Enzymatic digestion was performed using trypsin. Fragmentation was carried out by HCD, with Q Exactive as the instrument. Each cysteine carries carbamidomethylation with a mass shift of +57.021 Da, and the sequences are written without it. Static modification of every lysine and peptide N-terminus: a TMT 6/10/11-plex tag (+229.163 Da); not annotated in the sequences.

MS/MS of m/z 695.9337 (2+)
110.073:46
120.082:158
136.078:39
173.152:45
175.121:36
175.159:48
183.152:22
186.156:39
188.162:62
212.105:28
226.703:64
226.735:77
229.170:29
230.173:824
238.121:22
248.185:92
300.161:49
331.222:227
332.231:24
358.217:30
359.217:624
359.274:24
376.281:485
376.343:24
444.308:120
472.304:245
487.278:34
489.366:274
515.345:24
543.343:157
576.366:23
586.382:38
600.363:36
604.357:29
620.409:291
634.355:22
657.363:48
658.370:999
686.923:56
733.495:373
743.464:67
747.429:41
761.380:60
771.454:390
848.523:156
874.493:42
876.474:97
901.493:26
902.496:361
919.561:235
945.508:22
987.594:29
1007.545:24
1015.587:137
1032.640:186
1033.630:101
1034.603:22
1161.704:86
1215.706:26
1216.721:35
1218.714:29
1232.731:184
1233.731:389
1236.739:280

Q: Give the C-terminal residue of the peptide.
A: That is lysine (K).

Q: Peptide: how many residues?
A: 8 residues.

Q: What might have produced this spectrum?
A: {"EIADIMLK": "very high"}

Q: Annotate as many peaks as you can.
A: 230.173 tag ion; 300.161 int(IAD); 331.222 a1; 332.231 a1 isotope; 358.217 int(IML); 359.217 b1; 376.281 y1; 444.308 a2; 472.304 b2; 489.366 y2; 515.345 a3; 543.343 b3; 620.409 y3; 658.370 b4; 686.923 precursor-H2O^2+; 733.495 y4; 743.464 a5; 771.454 b5; 848.523 y5; 874.493 a6; 902.496 b6; 919.561 y6; 987.594 a7; 1015.587 b7; 1032.640 y7; 1033.630 y7 isotope

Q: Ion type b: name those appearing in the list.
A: b1, b2, b3, b4, b5, b6 and b7.

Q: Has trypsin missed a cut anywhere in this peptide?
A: None present.

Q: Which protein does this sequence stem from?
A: Chaperone protein ClpC2, chloroplastic (CLPC2, Q9SXJ7), residues 845 to 852 (shared; other genes: 3).

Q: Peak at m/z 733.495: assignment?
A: The ion y4 gives the peak at m/z 733.495; it corresponds to the last 4 residues (IMLK), charge 1+.